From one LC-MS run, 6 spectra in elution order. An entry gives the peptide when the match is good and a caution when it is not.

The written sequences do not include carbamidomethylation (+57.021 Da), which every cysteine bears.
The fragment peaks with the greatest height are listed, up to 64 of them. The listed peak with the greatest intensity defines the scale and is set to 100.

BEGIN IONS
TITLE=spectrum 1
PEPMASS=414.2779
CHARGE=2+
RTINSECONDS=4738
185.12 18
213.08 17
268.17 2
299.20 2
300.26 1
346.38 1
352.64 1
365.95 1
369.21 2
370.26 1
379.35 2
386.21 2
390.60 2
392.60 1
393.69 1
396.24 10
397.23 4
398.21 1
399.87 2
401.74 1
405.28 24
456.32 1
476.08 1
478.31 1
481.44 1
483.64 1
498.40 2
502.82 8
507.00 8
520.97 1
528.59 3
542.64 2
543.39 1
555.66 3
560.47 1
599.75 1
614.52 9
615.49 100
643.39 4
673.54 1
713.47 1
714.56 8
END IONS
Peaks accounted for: 528.59 = y4 | 615.49 = y5 | 714.56 = y6 | 213.08 = b2 | 299.20 = y5-H2O(2+) | 185.12 = a2 | 405.28 = p-H2O(2+)
ID: IVSFLIK(+8.01) 98%

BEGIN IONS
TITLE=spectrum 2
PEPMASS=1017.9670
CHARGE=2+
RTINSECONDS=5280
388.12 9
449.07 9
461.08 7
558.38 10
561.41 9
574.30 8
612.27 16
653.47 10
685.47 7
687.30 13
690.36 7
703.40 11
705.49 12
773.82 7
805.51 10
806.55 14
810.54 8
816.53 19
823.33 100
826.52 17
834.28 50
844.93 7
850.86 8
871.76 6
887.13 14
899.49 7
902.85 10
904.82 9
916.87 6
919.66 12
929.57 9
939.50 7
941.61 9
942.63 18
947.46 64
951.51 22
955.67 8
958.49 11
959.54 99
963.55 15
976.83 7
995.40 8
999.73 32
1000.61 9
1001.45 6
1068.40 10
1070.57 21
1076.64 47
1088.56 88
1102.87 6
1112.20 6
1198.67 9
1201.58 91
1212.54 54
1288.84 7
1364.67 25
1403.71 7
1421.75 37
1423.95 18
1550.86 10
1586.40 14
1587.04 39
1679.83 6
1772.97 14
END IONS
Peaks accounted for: 449.07 = y4 | 612.27 = y5 | 823.33 = y7 | 959.54 = y8 | 1088.56 = y9 | 1201.58 = y10 | 1364.67 = y11 | 1421.75 = y12 | 1550.86 = y13 | 1679.83 = y14 | 904.82 = y15(2+) | 834.28 = b7 | 947.46 = b8 | 1076.64 = b9 | 1212.54 = b10 | 1423.95 = b12 | 1587.04 = b13 | 1772.97 = b15 | 887.13 = b15(2+) | 951.51 = b16(2+) | 941.61 = y8-H2O | 1070.57 = y9-H2O | 1403.71 = y12-H2O | 653.47 = b6-H2O | 816.53 = b7-H2O | 929.57 = b8-H2O | 806.55 = a7
ID: LLEEEGYIEK(+8.01)PNYGEED 99%

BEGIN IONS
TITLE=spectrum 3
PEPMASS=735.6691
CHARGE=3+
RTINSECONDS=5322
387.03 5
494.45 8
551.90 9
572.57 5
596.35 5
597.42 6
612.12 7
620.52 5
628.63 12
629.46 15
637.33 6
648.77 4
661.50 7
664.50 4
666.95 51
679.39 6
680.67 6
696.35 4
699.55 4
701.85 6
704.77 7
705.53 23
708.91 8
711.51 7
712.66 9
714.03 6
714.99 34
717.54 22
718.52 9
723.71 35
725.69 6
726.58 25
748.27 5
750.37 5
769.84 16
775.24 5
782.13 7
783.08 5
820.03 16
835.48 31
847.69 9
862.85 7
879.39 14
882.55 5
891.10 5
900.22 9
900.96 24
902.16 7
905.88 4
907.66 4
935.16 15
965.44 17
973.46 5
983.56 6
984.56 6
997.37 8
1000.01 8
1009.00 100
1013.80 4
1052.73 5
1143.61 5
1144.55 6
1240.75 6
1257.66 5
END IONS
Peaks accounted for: 494.45 = y4 | 705.53 = y11(2+) | 769.84 = y12(2+) | 835.48 = y13(2+) | 900.96 = y14(2+) | 965.44 = y15(2+) | 1009.00 = y16(2+) | 1052.73 = y17(2+) | 666.95 = b6 or y16-H2O(3+) | 847.69 = b14-H2O(2+) or b14-NH3(2+)
ID: TSSEMMEWEDGK(+8.01)EYPVIR(+10.01) 99%

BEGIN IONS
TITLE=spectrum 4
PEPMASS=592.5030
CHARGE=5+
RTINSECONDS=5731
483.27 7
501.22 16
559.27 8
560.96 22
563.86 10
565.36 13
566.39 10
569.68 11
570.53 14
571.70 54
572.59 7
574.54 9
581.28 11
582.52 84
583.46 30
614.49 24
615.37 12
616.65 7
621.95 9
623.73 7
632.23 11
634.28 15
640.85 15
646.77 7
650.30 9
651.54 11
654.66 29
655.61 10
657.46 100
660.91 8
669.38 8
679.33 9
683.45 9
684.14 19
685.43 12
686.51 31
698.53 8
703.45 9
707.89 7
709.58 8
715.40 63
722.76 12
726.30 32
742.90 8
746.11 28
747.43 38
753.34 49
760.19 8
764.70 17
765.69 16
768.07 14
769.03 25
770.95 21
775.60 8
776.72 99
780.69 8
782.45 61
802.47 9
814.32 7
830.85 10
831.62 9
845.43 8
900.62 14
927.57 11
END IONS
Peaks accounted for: -
ID: no peptide assigned

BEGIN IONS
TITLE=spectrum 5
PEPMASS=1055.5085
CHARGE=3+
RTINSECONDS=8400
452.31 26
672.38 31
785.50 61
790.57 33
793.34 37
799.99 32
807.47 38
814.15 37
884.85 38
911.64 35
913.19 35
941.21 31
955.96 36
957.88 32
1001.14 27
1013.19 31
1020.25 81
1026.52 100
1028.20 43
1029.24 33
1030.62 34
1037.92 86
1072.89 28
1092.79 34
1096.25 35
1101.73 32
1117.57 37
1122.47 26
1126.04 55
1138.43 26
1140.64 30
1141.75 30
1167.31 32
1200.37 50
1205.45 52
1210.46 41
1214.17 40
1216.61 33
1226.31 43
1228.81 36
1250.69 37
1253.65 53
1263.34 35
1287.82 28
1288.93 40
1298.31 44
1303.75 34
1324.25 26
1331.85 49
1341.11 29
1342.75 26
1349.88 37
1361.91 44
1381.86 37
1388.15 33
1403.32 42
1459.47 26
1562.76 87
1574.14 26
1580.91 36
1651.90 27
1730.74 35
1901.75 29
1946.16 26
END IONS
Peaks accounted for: 452.31 = y4 | 672.38 = y6 | 785.50 = y7 | 814.15 = y15(2+) | 1341.11 = y24(2+) | 1651.90 = b15 | 1126.04 = b21(2+)
ID: SPLEGYSVCVFPDSLDEGANIEIGYLPGR(+10.01) 80%

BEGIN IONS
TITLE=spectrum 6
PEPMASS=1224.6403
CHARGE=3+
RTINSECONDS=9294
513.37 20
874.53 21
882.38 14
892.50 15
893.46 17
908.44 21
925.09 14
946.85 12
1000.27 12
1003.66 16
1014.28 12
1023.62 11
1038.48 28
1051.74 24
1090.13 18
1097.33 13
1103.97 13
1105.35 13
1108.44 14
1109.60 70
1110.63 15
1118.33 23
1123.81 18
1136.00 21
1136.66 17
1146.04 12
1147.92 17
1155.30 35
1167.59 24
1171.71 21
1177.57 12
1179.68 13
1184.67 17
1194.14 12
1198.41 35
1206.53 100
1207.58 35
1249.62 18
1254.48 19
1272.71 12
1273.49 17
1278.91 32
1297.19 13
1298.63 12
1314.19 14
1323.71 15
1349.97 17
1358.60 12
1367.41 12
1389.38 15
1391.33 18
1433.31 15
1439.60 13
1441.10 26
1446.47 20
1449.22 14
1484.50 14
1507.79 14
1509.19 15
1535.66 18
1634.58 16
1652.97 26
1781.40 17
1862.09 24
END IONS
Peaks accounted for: 908.44 = y7 | 1023.62 = y8 | 1535.66 = y12 | 882.38 = b9 | 946.85 = b18(2+) | 1323.71 = b24(2+) | 1249.62 = y10-NH3
ID: IHTSTATVAVLPEVEDVEIEIRNEDLKIDTYR picked at isotope +3 60%

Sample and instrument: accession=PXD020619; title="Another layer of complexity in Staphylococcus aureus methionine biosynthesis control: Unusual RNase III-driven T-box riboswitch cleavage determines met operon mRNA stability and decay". Origin (species): Staphylococcus aureus subsp. aureus str. Newman. Cleavage enzyme: trypsin. Fragmentation was done with CID. MS2 resolution: low (0.5 m/z tolerance).